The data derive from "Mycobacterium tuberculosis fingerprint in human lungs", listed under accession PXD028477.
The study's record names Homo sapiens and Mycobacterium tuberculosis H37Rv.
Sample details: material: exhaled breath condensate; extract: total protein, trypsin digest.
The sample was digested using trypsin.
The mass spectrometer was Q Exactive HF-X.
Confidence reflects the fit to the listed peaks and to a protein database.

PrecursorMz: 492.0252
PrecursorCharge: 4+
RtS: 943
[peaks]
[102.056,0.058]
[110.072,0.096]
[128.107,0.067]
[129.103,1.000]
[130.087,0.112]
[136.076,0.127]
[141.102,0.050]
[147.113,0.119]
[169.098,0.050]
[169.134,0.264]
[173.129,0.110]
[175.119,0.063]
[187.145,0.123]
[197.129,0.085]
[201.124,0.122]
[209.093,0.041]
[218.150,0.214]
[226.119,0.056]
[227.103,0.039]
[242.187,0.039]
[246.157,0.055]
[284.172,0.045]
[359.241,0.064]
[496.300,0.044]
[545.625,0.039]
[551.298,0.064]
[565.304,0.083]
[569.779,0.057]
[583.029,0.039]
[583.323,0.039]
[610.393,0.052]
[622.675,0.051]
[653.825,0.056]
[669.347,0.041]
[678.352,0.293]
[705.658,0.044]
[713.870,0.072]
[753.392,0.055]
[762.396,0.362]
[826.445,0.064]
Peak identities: imm. E 102.056; y1-H2O 129.103; y1-NH3 130.087; int PA-CO 141.102; y1 147.113; int PA 169.098; a2 173.129; b2 201.124; int PE-H2O 209.093; y2 218.150; int PQ 226.119; int PE 227.103; int IK 242.187; y14^3+ 551.298; y9^2+ 565.304; b15^3+ 583.323; b6 610.393; y16^3+ 622.675; y11-H2O^2+ 669.347; y11^2+ 678.352; y12^2+ 713.870; y13-H2O^2+ 753.392; y13^2+ 762.396; y14^2+ 826.445
Hits: {"VTIKPAPETEK(cam)RPQDAK": "55%", "VTIKPAPETE(cam)KRPQDAK": "10%", "VTIKPAPETEKRPQD(cam)AK": "5%"}
Same sequence; the site is what is uncertain.
Precursor neutral mass: 1964.072 Da